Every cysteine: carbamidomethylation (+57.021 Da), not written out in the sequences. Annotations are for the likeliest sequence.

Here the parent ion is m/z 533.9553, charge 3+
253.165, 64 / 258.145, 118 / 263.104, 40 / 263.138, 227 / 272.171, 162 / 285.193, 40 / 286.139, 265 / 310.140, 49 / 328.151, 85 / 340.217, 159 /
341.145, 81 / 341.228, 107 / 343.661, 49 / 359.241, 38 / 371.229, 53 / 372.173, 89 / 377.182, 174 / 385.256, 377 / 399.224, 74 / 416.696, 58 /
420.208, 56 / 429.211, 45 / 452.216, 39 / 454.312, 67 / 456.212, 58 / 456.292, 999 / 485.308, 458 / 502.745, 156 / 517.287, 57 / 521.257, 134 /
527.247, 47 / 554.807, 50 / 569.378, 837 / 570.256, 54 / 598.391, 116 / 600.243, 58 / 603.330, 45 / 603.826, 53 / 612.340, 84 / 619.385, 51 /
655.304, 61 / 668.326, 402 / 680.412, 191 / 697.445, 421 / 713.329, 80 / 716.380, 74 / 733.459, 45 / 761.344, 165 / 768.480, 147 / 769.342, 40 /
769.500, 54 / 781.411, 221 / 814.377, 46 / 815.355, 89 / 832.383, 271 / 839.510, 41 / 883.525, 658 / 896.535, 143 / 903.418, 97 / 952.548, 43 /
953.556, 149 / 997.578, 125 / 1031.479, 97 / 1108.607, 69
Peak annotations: y_2 at 272.17, y_3 at 385.26, y_4 at 456.29, y_5 at 569.38, y_5++ at 285.19, y_7 at 768.48, y_8 at 839.51, y_9 at 896.54, y_10 at 997.58, y_12++ at 612.34, b_2 at 263.14, b_3 at 377.18, b_7 at 761.34, b_8 at 832.38, b_9 at 903.42, b_10 at 1031.48, y_6-NH3 at 680.41, y_11-H2O at 1108.61, y_11-H2O++ at 554.81, y_12-H2O++ at 603.33, y_12-NH3++ at 603.83, b_8-H2O at 814.38, b_8-NH3 at 815.36, internal-PET-H2O at 310.14, internal-PET at 328.15, internal-NPE at 341.15, internal-ALR at 341.23, internal-LALR at 454.31, internal-PETGA at 456.21, internal-PETGAA at 527.25
Candidates:
1. YVNPETGAAQLALRP, 0.99
Molecular formula: C71H114N20O22
Theoretical neutral mass: 1598.8417 Da
Backbone bonds with an ion: 11 of 14
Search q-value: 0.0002
Termini: one end was not made by the enzyme
Residues the ladder does not order: Y1-V2, P4-E5, R14-P15

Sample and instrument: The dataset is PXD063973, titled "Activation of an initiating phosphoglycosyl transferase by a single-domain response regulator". Derived from Myxococcus xanthus DK 1622. Recorded for this sample: strain: DK1622 background; material: cells. The peptides result from digestion with trypsin. For these measurements the instrument was Orbitrap Exploris 480 and fragmentation was done by HCD.